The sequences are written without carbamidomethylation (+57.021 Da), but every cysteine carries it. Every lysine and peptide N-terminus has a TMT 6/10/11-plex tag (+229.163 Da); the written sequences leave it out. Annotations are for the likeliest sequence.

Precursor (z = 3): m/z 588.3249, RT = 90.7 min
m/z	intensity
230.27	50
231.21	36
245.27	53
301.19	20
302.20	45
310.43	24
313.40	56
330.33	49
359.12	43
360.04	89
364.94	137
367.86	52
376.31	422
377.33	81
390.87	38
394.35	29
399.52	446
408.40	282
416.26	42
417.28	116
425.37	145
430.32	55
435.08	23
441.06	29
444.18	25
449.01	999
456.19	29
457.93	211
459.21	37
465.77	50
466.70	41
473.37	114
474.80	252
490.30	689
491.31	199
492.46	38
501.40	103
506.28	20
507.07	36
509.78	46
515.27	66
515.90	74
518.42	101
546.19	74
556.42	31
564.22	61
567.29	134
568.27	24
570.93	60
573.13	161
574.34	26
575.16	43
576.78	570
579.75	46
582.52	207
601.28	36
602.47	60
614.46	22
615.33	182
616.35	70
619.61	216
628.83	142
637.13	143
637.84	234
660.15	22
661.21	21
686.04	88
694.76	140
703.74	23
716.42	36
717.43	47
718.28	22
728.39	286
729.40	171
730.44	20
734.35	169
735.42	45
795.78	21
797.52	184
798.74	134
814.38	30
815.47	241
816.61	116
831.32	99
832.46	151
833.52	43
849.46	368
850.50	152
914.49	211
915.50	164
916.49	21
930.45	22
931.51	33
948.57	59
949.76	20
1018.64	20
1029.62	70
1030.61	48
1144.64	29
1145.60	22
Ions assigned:
| m/z | ion |
|---|---|
| 449.01 | b(7)-H2O++ |
| 490.30 | y(2)+ |
| 399.52 | b(6)-H2O++ |
| 376.31 | y(1)+ |
| 849.46 | y(5)+ |
| 728.39 | b(5)+ |
| 408.40 | b(6)++ |
| 474.80 | y(6)++ |
| 815.47 | b(6)+ |
| 914.49 | b(7)+ |
| 457.93 | b(7)++ |
| 582.52 | prec-H2O+++ |
| 491.31 | y(2)+ isotope |
| 615.33 | b(4)+ |
| 729.40 | b(5)+ isotope |
| 734.35 | y(4)+ |
| 573.13 | b(9)++ |
| 850.50 | y(5)+ isotope |
| 832.46 | y(5)-NH3+ |
| 425.37 | y(5)++ |
| 694.76 | b(11)++ |
| 816.61 | b(6)+ isotope |
| 473.37 | a(3)+ or y(2)-NH3+ |
| 501.40 | b(3)+ |
| 518.42 | y(7)++ |
| 831.32 | y(5)-H2O+ |
| 377.33 | y(1)+ isotope |
| 616.35 | b(4)+ isotope |
| 1029.62 | b(8)+ |
| 515.27 | b(8)++ |
| 948.57 | y(6)+ |
| 430.32 | b(2)+ |
| 1030.61 | b(8)+ isotope |
| 735.42 | y(4)+ isotope |
| 833.52 | y(5)-NH3+ isotope |
| 1144.64 | b(9)+ |
| 1145.60 | b(9)+ isotope |
| 949.76 | y(6)+ isotope |
Best match: SIANLSVDDENK
Reliability: 0.99
Modifications: only the fixed ones | Elemental formula: C69[13C]8H129N17[15N]2O27 | Precursor mass error: +0.8 ppm | Share of listed intensity explained: 63% | Cleavages seen: 10 of 11 | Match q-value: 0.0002 | Protein match: Protein kinase domain-containing protein (PAPYR_10027, A0ABQ8U6Y4) | Measured neutral mass: 1761.953 Da

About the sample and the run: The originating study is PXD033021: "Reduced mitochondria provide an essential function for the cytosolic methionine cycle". Species of origin: Paratrimastix pyriformis. Experimental condition: material: cells; tmt channels: differential centrifugation subcellular fractions (LOPIT). Proteins were subjected to digestion with trypsin. Instrument: Orbitrap Fusion (fragmentation by CID). Fragments were measured at unit resolution, so match them within 0.5 m/z.